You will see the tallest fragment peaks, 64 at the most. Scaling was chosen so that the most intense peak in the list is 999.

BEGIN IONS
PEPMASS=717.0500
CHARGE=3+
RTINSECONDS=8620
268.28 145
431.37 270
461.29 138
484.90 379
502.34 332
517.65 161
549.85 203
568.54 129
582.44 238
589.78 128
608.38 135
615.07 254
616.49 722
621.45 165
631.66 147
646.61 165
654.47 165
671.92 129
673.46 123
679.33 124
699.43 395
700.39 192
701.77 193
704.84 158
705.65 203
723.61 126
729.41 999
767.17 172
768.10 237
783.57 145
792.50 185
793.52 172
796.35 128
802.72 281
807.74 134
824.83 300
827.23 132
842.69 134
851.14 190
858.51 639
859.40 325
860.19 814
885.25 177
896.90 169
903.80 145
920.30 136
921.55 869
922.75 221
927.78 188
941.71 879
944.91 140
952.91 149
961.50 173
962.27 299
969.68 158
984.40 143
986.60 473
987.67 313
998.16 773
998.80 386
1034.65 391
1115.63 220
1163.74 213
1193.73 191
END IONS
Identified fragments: [(268.28, "y2 +LK[Label:13C(6)15N(2)]"), (431.37, "y3 +Y"), (502.34, "y4 +A"), (616.49, "y5 +N"), (729.41, "y6 +I"), (858.51, "y7 +E"), (986.60, "y8 +Q"), (1115.63, "y9 +E"), (615.07, "y10²⁺ +I"), (961.50, "y16²⁺"), (608.38, "b5"), (792.50, "b7 +IA"), (921.55, "b8 +E"), (1034.65, "b9 +I"), (1163.74, "b10 +E"), (582.44, "b10²⁺"), (646.61, "b11²⁺ +Q"), (824.83, "b14²⁺ +EIN"), (860.19, "b15²⁺ +A"), (941.71, "b16²⁺ +Y"), (998.16, "b17²⁺ +L"), (851.14, "b15-H2O²⁺"), (461.29, "b4-H2O or b8²⁺"), (679.33, "y11²⁺ or y17³⁺"), (859.40, "y7+i"), (987.67, "y8+i")]
Best hit: NIDK[Label:13C(6)15N(2)]EIAEIEQEINAYLK[Label:13C(6)15N(2)]
Reliability: 0.99
Chemical formula: C82[13C]12H153N19[15N]4O33
Theoretical neutral mass: 2148.1285 Da
Mass error: -0.2 ppm
Intensity explained: 59%
Bonds covered: 13 of 17
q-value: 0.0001
From protein: site-specific DNA-methyltransferase (adenine-specific) (hsdM, A0A0H3K971)
Position in protein: 554-571
Observed mass: 2148.128 Da
Residues whose order the peaks leave open: N1-I2, D3-E5, I6-A7

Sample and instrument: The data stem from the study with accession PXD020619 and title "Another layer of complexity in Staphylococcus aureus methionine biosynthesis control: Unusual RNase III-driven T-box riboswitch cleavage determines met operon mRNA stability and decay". The sample comes from Staphylococcus aureus subsp. aureus str. Newman. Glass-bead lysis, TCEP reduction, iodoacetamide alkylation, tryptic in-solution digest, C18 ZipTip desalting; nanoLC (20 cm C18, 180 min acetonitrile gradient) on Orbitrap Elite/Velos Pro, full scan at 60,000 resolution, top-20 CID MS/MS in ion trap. Proteins were digested with trypsin. Fragmentation type: CID. The fragment scans are low resolution (about ±0.5 m/z).